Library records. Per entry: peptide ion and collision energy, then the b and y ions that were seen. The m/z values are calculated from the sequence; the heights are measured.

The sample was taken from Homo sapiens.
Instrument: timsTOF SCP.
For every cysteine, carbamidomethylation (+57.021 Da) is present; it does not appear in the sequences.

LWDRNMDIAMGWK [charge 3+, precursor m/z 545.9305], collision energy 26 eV
300.171 53 b2
333.192 53 y2
343.174 61 b5^2+
353.191 77 y6^2+
390.214 78 y3
466.208 87 b7^2+
521.254 27 y4
522.750 45 b8^2+
592.291 76 y5
611.297 36 y10^2+
668.810 80 y11^2+
685.342 46 b5
705.375 44 y6
745.339 39 b12^2+
761.850 100 y12^2+
816.382 21 b6
820.402 38 y7
931.409 9 b7
1044.493 33 b8

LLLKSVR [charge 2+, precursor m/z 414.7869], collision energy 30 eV
274.187 37 y2
361.219 44 y3
489.314 100 y4
602.398 38 y5
715.482 45 y6

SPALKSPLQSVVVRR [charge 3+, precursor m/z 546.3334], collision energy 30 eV
256.129 25 b3
369.213 9 b4
497.308 17 b5
527.330 28 y9^2+
529.357 25 y4
570.846 59 y10^2+
584.340 16 b6
628.425 9 y5
634.893 100 y11^2+
681.393 19 b7
691.436 32 y12^2+
715.457 5 y6
726.954 49 y13^2+
843.516 13 y7

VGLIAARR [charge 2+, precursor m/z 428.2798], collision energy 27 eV
270.181 59 b3
331.220 48 y2
402.257 47 y3
454.302 16 b5
473.294 100 y4
586.378 37 y5
699.462 39 y6
756.484 29 y7

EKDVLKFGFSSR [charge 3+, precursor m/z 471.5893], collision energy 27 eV
258.145 32 b2
349.183 60 y3
357.213 25 b6^2+
373.172 39 b3
414.722 100 y7^2+
471.264 51 y8^2+
472.240 26 b4
496.251 13 y4
553.273 54 y5
578.311 53 y10^2+
585.324 19 b5
700.341 71 y6
828.436 29 y7
941.520 24 y8